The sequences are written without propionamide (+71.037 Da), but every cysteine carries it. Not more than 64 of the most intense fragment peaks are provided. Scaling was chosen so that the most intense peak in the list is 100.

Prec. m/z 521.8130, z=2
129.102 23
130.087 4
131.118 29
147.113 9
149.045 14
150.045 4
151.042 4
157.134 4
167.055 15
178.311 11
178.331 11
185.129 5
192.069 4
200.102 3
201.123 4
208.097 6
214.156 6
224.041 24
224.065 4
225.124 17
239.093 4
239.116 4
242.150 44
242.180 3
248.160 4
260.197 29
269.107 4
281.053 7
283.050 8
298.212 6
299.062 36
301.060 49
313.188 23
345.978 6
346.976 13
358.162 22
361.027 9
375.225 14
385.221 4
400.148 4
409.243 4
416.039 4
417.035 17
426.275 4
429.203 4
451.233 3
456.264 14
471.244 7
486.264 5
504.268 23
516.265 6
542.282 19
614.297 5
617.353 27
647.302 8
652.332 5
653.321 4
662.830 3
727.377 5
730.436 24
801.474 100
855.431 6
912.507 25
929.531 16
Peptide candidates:
1) IQAIIEDIK (confident)
PTMs: none; Formula: C47H83N11O15; Calculated mass: 1041.6070 Da; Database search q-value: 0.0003; Order taken from the database: none
Explained peaks:
y7 801.474
b2 242.150
y2 260.197
y5 617.353
y8-NH3 912.507
y6 730.436
y1-H2O 129.102
y4 504.268
b3 313.188
internal-IED 358.162
b2-NH3 225.124
y8 929.531
y8-H2O 2+ 456.264
y3 375.225
y1 147.113
internal-IIED 471.244
internal-AII 298.212
a2 214.156
internal-AI 185.129
y1-NH3 130.087
b4-NH3 409.243
internal-AI-CO 157.134
b4 426.275
internal-QA 200.102

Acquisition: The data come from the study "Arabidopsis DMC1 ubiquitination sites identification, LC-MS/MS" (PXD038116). In vitro ubiquitinated recombinant DMC1 reduced with DTT, alkylated with acrylamide, FASP trypsin digestion; nanoLC (EASY-nLC 1200, C18) on Orbitrap Fusion Lumos, data-dependent HCD MS/MS. Proteolysis: trypsin. Spectra from Orbitrap Fusion Lumos.